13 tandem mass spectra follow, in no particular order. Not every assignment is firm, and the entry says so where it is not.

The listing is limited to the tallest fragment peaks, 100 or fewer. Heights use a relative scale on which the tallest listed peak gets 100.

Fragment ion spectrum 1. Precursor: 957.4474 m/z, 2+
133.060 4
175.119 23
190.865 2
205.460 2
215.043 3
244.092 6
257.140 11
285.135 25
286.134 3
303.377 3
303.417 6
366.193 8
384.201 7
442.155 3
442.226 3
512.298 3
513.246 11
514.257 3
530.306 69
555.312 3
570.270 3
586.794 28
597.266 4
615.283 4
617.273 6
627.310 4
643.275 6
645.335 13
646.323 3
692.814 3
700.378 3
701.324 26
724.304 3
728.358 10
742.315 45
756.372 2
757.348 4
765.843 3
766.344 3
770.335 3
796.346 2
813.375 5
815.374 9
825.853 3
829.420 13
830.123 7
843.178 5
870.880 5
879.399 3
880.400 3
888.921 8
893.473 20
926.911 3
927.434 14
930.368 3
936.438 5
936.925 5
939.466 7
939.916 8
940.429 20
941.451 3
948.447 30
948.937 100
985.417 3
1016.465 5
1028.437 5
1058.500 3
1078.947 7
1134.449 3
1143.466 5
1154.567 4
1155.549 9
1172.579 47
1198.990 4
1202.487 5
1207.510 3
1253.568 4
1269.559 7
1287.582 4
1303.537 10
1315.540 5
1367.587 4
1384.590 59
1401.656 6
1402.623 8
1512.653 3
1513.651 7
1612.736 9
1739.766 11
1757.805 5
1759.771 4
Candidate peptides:
- HFVEGGDAGNREDQINR | 99%
Annotated peaks: 175.119 (y1), 244.092 (internal-DQ), 257.140 (a2), 285.135 (b2), 366.193 (b3-H2O), 384.201 (b3), 512.298 (y4-H2O), 513.246 (b4), 514.257 (y8-NH3^2), 530.306 (y4), 570.270 (b5), 586.794 (y10^2), 627.310 (y5-H2O), 645.335 (y5), 692.814 (y13-NH3^2), 701.324 (y13^2), 724.304 (b7-H2O), 742.315 (b7), 756.372 (y6-H2O), 757.348 (y6-NH3), 765.843 (y14^2), 766.344 (y14^2 isotope), 813.375 (b15^2), 815.374 (y15^2), 880.400 (y16-NH3^2), 888.921 (y16^2), 948.447 (precursor-H2O^2), 948.937 (precursor-NH3^2), 1154.567 (y10-H2O), 1155.549 (y10-NH3), 1172.579 (y10), 1269.559 (b12), 1287.582 (y11), 1367.587 (b13-NH3), 1384.590 (b13), 1401.656 (y13), 1512.653 (b14), 1513.651 (y14-NH3), 1612.736 (y15-NH3), 1739.766 (b16), 1759.771 (y16-NH3)

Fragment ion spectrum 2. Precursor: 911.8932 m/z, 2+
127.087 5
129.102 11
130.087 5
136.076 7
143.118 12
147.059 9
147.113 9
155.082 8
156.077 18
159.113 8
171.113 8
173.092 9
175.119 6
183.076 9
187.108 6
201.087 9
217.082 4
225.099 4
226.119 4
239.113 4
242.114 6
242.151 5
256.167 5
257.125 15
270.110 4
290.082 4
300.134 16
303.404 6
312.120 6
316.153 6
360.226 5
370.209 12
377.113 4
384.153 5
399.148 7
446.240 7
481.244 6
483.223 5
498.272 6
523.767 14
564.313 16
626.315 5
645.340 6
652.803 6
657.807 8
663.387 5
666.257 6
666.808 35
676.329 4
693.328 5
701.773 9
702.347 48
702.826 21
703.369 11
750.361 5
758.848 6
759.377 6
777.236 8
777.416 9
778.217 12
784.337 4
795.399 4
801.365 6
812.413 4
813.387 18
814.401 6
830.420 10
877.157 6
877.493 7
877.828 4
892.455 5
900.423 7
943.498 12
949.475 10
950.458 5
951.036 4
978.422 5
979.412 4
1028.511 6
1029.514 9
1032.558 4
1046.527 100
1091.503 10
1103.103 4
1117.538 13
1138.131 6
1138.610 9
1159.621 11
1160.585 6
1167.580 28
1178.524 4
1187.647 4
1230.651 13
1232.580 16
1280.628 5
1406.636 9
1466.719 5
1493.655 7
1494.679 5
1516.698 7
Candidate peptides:
- EAESC(+71.04)DC(+71.04)LQGFQLTH | 99%
Annotated peaks: 156.077 (y1), 173.092 (a2), 183.076 (b2-H2O), 201.087 (b2), 239.113 (y2-H2O), 257.125 (y2), 312.120 (b3-H2O), 370.209 (y3), 377.113 (internal-SC(+71.04)D), 399.148 (b4-H2O), 446.240 (internal-LQGF), 481.244 (y4-NH3), 498.272 (y4), 645.340 (y5), 702.347 (y6), 812.413 (y7-H2O), 813.387 (y7-NH3), 830.420 (y7), 943.498 (y8), 1117.538 (y9), 1232.580 (y10), 1406.636 (y11), 1493.655 (y12)

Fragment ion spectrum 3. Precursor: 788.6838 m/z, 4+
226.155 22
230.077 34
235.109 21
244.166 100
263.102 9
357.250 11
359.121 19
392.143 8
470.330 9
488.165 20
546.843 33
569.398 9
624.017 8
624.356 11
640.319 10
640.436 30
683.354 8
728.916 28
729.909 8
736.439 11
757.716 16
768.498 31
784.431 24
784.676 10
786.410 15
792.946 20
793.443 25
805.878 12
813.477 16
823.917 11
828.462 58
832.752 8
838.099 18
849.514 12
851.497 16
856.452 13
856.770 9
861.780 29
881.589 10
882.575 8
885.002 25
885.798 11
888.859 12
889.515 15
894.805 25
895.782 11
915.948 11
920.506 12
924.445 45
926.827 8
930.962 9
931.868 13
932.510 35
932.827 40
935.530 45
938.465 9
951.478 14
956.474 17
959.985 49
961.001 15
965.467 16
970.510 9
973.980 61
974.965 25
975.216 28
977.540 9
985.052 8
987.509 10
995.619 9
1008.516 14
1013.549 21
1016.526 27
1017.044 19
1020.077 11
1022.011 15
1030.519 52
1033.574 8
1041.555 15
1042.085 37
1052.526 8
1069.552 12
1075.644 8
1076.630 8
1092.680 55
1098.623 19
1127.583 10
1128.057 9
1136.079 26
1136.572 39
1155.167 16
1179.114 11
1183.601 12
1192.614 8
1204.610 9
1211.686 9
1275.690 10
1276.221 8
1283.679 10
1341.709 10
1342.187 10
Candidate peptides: unknown

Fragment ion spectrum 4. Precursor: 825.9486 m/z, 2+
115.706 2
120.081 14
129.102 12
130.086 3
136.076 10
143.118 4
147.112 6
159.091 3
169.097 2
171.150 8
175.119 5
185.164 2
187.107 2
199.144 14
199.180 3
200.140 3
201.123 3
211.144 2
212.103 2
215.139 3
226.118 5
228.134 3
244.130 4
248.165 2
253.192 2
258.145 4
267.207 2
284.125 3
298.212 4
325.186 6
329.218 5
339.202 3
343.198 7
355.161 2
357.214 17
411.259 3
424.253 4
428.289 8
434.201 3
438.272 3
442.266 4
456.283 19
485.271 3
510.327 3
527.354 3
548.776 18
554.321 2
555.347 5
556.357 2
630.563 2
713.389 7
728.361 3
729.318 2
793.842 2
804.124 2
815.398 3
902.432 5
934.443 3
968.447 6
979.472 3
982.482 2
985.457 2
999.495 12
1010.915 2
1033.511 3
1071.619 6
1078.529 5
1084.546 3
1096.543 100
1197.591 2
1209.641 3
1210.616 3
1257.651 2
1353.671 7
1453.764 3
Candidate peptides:
- VVVSGLPPSGSWQD(-18.01)LK | 85%
Annotated peaks: 129.102 (y1-H2O), 130.086 (y1-NH3), 147.112 (y1), 159.091 (immonium W), 169.097 (internal-VS-H2O), 171.150 (a2), 187.107 (internal-VS), 199.144 (b2), 211.144 (internal-LP), 226.118 (internal-VSG-H2O), 244.130 (internal-VSG), 258.145 (internal-SGL), 298.212 (b3), 339.202 (y3-H2O), 343.198 (internal-VVSG), 357.214 (y3), 424.253 (b5-H2O), 442.266 (b5), 485.271 (y4), 527.354 (a6), 548.776 (y10^2), 555.347 (b6), 815.398 (y7), 902.432 (y8), 999.495 (y9), 1078.529 (y10-H2O), 1096.543 (y10), 1209.641 (y11), 1353.671 (y13)

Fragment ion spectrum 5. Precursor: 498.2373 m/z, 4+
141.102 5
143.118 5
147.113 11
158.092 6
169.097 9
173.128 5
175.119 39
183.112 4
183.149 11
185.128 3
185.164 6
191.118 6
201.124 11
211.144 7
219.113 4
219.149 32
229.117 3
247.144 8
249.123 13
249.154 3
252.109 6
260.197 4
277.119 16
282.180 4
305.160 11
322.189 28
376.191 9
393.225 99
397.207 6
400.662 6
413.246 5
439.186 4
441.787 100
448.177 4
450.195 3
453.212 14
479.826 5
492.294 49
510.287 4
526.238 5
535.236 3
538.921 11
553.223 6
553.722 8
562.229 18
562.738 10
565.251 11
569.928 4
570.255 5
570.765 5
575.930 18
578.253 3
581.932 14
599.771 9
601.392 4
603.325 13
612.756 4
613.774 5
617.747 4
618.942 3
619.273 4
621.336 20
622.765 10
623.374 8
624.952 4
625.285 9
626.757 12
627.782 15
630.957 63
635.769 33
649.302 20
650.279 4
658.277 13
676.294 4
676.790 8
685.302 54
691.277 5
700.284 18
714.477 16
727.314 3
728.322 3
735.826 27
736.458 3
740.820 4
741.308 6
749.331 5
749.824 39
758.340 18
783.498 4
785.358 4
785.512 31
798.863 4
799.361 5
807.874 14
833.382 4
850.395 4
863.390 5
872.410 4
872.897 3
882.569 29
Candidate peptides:
- VFEVSLADLQNDEVAFR + a calcium ion in place of two protons (+37.947 Da) (site open) | 90%
Annotated peaks: 158.092 (y1-NH3), 175.119 (y1), 219.149 (a2), 247.144 (b2), 305.160 (y2-NH3), 322.189 (y2), 376.191 (b3), 393.225 (y3), 492.294 (y4), 603.325 (y5-H2O), 621.336 (y5), 622.765 (y10^2), 658.277 (y11^2), 749.331 (y13-H2O^2), 749.824 (y13-NH3^2), 758.340 (y13^2), 798.863 (y14-H2O^2), 799.361 (y14-NH3^2), 807.874 (y14^2), 833.382 (y7-NH3), 863.390 (y15-H2O^2)

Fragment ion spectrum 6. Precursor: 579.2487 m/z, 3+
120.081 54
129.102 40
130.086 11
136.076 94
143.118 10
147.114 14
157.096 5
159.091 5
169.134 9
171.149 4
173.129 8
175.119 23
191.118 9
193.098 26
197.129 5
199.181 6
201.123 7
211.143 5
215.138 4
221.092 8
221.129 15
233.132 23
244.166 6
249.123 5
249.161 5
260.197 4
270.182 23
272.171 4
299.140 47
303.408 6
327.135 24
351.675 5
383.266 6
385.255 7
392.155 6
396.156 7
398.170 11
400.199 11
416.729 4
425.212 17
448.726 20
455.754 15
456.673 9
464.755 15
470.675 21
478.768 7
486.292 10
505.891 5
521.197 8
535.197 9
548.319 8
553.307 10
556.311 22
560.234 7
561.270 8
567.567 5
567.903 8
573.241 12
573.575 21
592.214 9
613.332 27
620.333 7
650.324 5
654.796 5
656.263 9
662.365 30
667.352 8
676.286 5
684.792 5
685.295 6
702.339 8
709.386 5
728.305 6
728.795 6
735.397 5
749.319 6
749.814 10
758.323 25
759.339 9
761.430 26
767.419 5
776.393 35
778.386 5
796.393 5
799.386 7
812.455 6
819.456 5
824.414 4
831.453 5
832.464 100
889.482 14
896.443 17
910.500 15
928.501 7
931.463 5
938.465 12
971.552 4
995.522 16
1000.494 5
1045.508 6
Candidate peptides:
- GYFEYIEENKYSR plus a calcium ion in place of two protons (+37.947 Da), site not determined | 75%
Annotated peaks: 120.081 (immonium F), 136.076 (immonium Y), 175.119 (y1), 193.098 (a2), 221.092 (b2), 425.212 (y3), 553.307 (y4), 573.241 (precursor-H2O^3), 573.575 (precursor-NH3^3), 650.324 (y5-NH3), 656.263 (b10^2), 667.352 (y5), 684.792 (y10^2), 685.295 (y10^2 isotope), 728.795 (b11-H2O^2), 749.319 (y11-H2O^2), 749.814 (y11-NH3^2), 758.323 (y11^2), 778.386 (y6-H2O), 796.393 (y6)

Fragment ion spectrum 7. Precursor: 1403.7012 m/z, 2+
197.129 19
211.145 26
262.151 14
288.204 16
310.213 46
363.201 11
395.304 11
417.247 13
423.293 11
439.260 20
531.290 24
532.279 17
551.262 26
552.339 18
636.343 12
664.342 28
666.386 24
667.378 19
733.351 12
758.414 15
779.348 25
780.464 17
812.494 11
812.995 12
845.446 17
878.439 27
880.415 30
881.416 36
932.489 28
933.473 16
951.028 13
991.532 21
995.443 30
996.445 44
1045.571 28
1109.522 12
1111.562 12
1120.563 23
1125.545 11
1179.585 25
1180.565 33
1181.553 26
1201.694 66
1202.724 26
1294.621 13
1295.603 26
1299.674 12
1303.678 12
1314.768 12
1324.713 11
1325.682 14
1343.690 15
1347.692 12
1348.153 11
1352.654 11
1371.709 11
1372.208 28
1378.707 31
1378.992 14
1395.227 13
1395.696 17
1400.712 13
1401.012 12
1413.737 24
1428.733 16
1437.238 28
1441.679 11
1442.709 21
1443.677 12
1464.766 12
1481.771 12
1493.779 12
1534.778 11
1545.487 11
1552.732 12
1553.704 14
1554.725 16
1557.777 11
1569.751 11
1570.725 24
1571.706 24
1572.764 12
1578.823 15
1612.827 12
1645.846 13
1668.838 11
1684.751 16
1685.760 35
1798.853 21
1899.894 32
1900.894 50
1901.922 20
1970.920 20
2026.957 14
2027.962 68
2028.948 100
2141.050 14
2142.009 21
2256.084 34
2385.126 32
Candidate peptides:
- IPVIEN(+0.98)LGATLDQFDAIDFSDNEIR | 35%
- IPVIENLGATLDQ(+0.98)FDAIDFSDNEIR | 30%
- IPVIENLGATLDQFDAIDFSDNEIR selected as M+1 | 15%
- IPVIENLGATLDQFDAIDFSDN(+0.98)EIR | 10%
Annotated peaks for the first candidate: 211.145 (b2), 288.204 (y2), 310.213 (b3), 395.304 (a4), 417.247 (y3), 423.293 (b4), 531.290 (y4), 552.339 (b5), 667.378 (b6), 733.351 (y6), 780.464 (b7), 880.415 (y7), 991.532 (b10-H2O), 995.443 (y8), 1179.585 (y10), 1441.679 (y12), 1684.751 (y14), 2026.957 (y18)

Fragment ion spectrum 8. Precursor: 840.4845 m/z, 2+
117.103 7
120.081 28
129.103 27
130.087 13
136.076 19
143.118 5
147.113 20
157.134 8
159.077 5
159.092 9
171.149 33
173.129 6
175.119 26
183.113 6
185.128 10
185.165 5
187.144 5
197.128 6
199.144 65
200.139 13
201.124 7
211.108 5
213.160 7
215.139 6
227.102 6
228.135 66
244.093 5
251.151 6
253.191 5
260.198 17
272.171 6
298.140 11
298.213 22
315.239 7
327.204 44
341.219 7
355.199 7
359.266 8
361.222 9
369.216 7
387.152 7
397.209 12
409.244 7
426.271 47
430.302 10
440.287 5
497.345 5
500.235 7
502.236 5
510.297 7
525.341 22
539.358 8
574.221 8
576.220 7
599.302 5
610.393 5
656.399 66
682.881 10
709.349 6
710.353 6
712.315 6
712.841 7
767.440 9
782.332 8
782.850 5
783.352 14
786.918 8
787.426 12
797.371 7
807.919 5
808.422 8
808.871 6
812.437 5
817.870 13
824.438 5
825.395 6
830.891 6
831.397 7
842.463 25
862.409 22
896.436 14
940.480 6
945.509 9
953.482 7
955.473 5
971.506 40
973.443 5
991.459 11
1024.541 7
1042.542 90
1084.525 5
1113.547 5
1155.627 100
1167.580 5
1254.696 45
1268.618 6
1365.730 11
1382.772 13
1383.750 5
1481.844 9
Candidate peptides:
- VVVQVLAEEPEAVLKG | 90%
Annotated peaks: 171.149 (a2), 199.144 (b2), 298.140 (internal-PEA), 298.213 (b3), 327.204 (internal-VVQ), 341.219 (internal-QVL), 397.209 (internal-PEAV), 409.244 (b4-NH3), 426.271 (b4), 440.287 (internal-VQVL), 497.345 (a5), 510.297 (internal-PEAVL), 525.341 (b5), 682.881 (y13-H2O^2), 842.463 (y8), 971.506 (y9), 1024.541 (y10-H2O), 1042.542 (y10), 1155.627 (y11), 1254.696 (y12), 1365.730 (y13-NH3)

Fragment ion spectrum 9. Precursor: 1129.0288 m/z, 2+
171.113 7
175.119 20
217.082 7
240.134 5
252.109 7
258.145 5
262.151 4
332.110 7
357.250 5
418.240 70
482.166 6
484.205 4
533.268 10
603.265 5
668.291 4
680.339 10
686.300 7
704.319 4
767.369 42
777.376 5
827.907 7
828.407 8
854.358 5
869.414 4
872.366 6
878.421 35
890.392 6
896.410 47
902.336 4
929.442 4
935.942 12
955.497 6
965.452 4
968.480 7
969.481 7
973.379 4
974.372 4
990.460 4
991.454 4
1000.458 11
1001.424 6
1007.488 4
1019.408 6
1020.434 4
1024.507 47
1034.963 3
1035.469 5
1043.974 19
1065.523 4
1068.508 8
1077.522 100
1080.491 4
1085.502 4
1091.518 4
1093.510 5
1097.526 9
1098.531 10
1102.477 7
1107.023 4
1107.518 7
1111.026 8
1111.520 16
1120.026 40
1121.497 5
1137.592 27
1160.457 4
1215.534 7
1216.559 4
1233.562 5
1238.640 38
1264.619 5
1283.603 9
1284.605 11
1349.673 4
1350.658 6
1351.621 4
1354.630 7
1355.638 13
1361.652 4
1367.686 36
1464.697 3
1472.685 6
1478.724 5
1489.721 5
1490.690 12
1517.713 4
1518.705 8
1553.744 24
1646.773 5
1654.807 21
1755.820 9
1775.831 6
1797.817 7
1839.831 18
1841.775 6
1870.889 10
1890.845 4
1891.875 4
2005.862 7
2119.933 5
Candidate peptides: not identified

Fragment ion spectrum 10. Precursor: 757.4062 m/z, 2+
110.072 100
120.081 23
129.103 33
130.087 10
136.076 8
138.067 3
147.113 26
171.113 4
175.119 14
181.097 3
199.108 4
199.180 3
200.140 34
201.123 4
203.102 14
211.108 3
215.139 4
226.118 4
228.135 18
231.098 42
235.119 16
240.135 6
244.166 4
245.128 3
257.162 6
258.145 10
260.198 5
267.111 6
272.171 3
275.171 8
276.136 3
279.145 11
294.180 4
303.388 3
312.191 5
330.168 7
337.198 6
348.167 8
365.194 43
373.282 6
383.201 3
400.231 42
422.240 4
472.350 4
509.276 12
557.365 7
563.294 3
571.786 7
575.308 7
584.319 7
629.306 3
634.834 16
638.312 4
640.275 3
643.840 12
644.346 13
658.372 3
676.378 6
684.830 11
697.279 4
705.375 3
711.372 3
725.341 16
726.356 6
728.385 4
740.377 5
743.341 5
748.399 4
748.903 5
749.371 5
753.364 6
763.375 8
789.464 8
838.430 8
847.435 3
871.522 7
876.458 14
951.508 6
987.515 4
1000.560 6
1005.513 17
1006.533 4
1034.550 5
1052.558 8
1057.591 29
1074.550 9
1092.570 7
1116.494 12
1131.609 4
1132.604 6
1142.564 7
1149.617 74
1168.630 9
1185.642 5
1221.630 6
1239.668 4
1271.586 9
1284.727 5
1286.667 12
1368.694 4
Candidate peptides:
- (+57.02)-GIHPTIISESFQK | 70%
Annotated peaks: 110.072 (immonium H), 120.081 (immonium F), 129.103 (y1-H2O), 130.087 (y1-NH3), 147.113 (y1), 171.113 (internal-PT-CO), 181.097 (internal-PT-H2O), 199.108 (internal-PT), 200.140 (a2), 201.123 (internal-IS), 215.139 (internal-TI), 228.135 (b2), 235.119 (internal-HP), 257.162 (y2-H2O), 258.145 (y2-NH3), 275.171 (y2), 276.136 (internal-FQ), 294.180 (internal-PTI-H2O), 312.191 (internal-PTI), 330.168 (internal-ISE), 337.198 (a3), 365.194 (b3), 422.240 (y3), 509.276 (y4), 563.294 (b5), 575.308 (y10^2), 634.834 (y11-H2O^2), 638.312 (y5), 643.840 (y11^2), 644.346 (y11^2 isotope), 658.372 (b6-H2O), 676.378 (b6), 725.341 (y6), 748.399 (precursor-H2O^2), 748.903 (precursor-H2O^2 isotope), 789.464 (b7), 838.430 (y7), 951.508 (y8), 1034.550 (y9-H2O), 1052.558 (y9), 1074.550 (b10-H2O), 1092.570 (b10), 1131.609 (y10-H2O), 1149.617 (y10), 1221.630 (b11-H2O), 1286.667 (y11)

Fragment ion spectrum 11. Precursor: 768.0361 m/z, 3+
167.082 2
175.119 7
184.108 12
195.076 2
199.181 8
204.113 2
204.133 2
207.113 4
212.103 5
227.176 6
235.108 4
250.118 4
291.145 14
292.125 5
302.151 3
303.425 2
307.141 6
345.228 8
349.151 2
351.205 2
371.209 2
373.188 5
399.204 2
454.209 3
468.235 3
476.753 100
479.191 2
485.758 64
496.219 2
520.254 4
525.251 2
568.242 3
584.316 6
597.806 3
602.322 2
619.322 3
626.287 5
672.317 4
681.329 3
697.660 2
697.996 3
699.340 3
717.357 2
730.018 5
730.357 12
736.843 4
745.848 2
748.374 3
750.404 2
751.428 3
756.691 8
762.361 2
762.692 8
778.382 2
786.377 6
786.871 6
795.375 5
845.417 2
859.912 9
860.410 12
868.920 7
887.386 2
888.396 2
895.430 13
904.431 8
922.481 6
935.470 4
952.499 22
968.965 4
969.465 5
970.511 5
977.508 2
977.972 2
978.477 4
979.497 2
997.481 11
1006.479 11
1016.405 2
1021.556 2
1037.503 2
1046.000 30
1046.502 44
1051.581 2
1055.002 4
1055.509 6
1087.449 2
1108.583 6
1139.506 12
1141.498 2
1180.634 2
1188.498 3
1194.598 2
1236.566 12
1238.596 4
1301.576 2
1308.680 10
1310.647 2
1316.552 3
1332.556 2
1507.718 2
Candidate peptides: unidentified

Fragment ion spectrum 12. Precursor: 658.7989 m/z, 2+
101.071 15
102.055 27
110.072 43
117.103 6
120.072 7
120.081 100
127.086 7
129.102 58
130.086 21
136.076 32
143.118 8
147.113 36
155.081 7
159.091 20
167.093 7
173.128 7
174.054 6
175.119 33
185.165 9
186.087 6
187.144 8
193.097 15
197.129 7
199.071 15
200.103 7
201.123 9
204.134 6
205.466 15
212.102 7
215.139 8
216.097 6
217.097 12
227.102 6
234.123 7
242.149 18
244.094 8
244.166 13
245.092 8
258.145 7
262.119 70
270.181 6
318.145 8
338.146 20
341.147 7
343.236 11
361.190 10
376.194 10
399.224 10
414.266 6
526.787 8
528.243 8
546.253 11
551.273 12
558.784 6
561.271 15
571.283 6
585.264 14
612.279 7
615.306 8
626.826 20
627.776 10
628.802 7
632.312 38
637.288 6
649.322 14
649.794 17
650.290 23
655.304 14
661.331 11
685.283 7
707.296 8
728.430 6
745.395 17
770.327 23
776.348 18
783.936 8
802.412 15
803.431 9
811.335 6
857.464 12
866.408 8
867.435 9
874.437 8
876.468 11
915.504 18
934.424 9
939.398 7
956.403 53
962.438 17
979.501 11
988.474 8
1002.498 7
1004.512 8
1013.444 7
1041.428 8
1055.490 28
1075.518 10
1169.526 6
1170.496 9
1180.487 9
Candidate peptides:
- FNVWDTAGQEK and a sodium ion in place of a proton (+21.982 Da), position not fixed by the fragments | 90%
Annotated peaks: 101.071 (immonium Q), 120.081 (immonium F), 129.102 (y1-H2O), 130.086 (y1-NH3), 147.113 (y1), 159.091 (immonium W), 234.123 (a2), 245.092 (b2-NH3), 262.119 (b2), 361.190 (b3), 528.243 (y9^2), 585.264 (y10^2), 637.288 (y6-H2O), 649.794 (precursor-H2O^2), 650.290 (precursor-NH3^2), 655.304 (y6), 770.327 (y7), 939.398 (y8-NH3), 956.403 (y8), 1055.490 (y9), 1169.526 (y10), 1170.496 (b10)

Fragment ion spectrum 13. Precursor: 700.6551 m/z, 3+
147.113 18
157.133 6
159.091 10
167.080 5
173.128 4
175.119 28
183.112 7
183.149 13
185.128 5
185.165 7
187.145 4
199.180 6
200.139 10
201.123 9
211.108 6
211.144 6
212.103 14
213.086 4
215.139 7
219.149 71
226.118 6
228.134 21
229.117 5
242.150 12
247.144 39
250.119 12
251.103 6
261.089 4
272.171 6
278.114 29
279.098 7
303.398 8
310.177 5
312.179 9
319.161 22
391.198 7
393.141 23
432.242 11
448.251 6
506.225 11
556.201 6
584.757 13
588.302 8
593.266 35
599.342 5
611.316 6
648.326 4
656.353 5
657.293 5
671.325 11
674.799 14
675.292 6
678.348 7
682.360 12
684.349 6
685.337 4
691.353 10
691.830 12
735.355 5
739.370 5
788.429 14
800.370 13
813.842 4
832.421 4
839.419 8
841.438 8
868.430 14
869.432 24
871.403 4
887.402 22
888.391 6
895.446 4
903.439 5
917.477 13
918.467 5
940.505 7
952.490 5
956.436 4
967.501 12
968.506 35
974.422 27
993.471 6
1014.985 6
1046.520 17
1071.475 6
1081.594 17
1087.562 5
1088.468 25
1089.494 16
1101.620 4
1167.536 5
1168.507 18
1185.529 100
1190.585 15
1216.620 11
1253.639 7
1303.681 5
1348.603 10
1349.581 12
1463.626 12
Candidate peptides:
- FVINYDYPNSSED(-18.01)YVHR | 85%
Annotated peaks: 175.119 (y1), 219.149 (a2), 247.144 (b2), 312.179 (y2), 391.198 (internal-INY), 393.141 (internal-NYD), 506.225 (internal-INYD), 556.201 (internal-NYDY), 584.757 (y10-NH3^2), 593.266 (y10^2), 671.325 (y5), 674.799 (y11^2), 800.370 (y6), 813.842 (y13^2), 887.402 (y7), 956.436 (y8-H2O), 974.422 (y8), 1088.468 (y9), 1168.507 (y10-NH3), 1185.529 (y10), 1348.603 (y11), 1463.626 (y12)

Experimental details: The biological material was derived from Homo sapiens. Conditions of this sample: material: anti-Flag immunoprecipitate from whole-cell lysate; extract: Flag affinity pull-down, SDS-PAGE gel bands. Peptides were produced with trypsin as the protease. The instrument was Q Exactive HF, and the fragmentation method was HCD.